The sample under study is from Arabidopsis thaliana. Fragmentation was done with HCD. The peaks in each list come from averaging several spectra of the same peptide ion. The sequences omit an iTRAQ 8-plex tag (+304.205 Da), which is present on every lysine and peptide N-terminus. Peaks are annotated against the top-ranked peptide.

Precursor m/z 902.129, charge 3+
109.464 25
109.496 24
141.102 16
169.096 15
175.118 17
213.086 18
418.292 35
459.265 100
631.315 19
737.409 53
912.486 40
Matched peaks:
- y1 +R, 175.118
- y5, 459.265
- y7 +GN[Deamidated], 631.315
- y10 +PAL, 912.486
- b1 +L, 418.292
- b4 +GFD, 737.409
- internal PA-CO, 141.102
- internal PA, 169.096
- internal PD, 213.086
Putative peptide: LGFDLESVASQEPDPALGN[Deamidated]GGLGR, 90%
PTMs: deamidation on N19
Elemental formula: C110[13C]7H186N31[15N]O41
Share of listed intensity explained: 87%
From protein: Alpha-glucan phosphorylase 1 (PHS1, Q9LIB2)
Organism: Arabidopsis thaliana